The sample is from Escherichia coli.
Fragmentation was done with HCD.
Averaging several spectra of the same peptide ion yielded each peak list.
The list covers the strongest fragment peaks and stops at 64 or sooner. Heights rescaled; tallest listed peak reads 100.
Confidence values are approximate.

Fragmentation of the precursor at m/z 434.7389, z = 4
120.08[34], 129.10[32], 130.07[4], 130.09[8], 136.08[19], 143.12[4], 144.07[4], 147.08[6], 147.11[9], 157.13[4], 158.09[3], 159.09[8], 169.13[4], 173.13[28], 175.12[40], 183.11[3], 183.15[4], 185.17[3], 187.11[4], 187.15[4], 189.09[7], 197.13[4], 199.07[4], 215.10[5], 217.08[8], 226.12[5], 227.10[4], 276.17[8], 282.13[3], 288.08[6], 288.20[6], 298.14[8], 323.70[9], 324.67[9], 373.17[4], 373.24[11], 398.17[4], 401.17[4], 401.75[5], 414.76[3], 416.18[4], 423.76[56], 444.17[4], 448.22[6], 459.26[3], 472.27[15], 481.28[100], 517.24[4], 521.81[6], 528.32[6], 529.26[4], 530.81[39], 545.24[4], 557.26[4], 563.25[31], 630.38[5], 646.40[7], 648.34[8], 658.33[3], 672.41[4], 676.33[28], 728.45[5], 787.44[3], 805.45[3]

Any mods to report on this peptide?
No, nothing to report.

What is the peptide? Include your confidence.
FKGDDIVDTVTLTRR (confidence 99%)

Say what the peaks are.
y8++ (481.28) | y7++ (423.76) | y1+ (175.12) | y9++ (530.81) | imm(F) (120.08) | b5+ (563.25) | b6+ (676.33) | y8-H2O++ (472.27) | y6++ (373.24) | y5++ (323.70) | int(DT) (217.08) | b2+ (276.17) | a6+ (648.34) | int(DT-CO) (189.09) | y5+ (646.40) | y4-NH3+ (528.32) | b4+ (448.22) | y9-H2O++ (521.81) | int(GDD) (288.08) | int(VD) (215.10) | y6-NH3+ (728.45) | int(KGDD) (416.18) | int(GDDI) (401.17) | int(DT-H2O) (199.07) | int(VD-CO) (187.11) | b5-H2O+ (545.24) | y7-H2O++ (414.76) | b6-H2O+ (658.33) | y1-NH3+ (158.09) | b5++ (282.13)

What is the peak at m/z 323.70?
Peak m/z 323.70 -> y5++: the last 5 residues (TLTRR), charge 2+.